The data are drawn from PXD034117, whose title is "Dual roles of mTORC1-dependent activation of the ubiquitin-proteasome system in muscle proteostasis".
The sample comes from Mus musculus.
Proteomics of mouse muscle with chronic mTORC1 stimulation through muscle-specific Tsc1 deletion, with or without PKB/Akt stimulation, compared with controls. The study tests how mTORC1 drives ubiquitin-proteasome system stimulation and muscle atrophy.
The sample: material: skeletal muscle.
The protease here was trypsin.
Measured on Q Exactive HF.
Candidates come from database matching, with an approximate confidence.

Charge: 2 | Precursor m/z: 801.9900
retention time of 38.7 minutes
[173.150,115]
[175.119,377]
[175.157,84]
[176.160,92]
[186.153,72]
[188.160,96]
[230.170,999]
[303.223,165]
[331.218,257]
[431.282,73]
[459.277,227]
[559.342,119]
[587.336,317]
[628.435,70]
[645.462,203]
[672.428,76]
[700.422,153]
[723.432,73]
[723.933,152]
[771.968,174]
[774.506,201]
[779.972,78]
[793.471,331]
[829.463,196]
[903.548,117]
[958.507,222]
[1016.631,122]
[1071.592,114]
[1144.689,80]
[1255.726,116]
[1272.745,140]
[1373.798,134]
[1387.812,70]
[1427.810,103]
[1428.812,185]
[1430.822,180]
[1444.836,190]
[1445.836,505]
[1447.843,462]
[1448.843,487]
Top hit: (tmt)-TQQIEELK(tmt)R
P(correct): 50%
Next best: (tmt)-TQQLEELK(tmt)R (confidence 50%)
Mass alone cannot separate the I and L versions.
Fragment matches (best match): [(175.119, "y1"), (230.170, "intact tag"), (303.223, "a1"), (331.218, "b1"), (431.282, "a2"), (459.277, "b2"), (559.342, "a3"), (587.336, "b3"), (628.435, "y3-NH3"), (645.462, "y3"), (672.428, "a4"), (700.422, "b4"), (774.506, "y4"), (793.471, "parent-NH3++"), (829.463, "b5"), (903.548, "y5"), (958.507, "b6"), (1016.631, "y6"), (1071.592, "b7"), (1144.689, "y7"), (1255.726, "y8-NH3"), (1272.745, "y8")]